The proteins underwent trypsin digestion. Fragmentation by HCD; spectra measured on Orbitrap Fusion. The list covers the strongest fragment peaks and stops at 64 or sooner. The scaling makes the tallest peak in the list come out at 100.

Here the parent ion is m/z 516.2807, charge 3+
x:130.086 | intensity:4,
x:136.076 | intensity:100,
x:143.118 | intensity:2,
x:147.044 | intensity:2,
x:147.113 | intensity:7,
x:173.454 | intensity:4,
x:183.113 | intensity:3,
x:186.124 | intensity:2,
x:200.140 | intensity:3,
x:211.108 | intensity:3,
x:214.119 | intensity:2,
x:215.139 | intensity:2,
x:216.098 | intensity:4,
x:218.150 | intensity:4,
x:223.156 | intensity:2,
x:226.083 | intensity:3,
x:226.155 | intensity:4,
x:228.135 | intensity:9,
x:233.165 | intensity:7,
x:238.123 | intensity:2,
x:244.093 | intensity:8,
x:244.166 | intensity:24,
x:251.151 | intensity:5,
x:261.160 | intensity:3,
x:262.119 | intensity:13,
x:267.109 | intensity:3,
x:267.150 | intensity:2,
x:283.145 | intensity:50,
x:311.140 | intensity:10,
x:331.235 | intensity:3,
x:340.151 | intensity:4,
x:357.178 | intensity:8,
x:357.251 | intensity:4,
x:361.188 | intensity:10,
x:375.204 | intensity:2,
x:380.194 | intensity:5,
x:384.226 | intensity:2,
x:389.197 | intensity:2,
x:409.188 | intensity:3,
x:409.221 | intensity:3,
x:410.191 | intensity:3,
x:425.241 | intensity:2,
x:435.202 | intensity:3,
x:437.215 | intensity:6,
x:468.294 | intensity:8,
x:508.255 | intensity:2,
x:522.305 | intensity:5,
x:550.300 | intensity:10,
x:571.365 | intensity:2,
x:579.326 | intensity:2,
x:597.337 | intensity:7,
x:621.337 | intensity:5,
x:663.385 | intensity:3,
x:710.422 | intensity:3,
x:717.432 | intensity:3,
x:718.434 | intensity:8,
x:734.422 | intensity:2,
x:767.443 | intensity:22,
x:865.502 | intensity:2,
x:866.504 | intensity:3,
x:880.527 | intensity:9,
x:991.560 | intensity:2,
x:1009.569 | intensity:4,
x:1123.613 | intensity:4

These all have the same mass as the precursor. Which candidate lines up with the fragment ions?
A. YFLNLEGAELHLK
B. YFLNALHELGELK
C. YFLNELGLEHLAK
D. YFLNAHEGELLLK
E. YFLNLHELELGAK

The answer is C.

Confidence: very strong
Peak identities: 130.086 y_1-NH3 | 136.076 Imm-Y | 147.113 y_1 | 200.140 y_2-H2O | 216.098 NE-CO internal | 218.150 y_2 | 223.156 HL-CO internal | 226.083 NE-H2O internal | 228.135 LN internal | 233.165 FL-CO internal | 244.093 NE internal | 251.151 HL internal | 261.160 FL internal | 267.109 EH internal | 283.145 a_2 | 311.140 b_2 | 331.235 y_3 | 357.178 LNE internal | 375.204 FLN internal | 380.194 LEH internal | 384.226 y_7(2+) | 437.215 GLEH internal | 468.294 y_4 | 579.326 y_5-H2O | 597.337 y_5 | 710.422 y_6 | 767.443 y_7 | 880.527 y_8 | 991.560 y_9-H2O | 1009.569 y_9 | 1123.613 y_10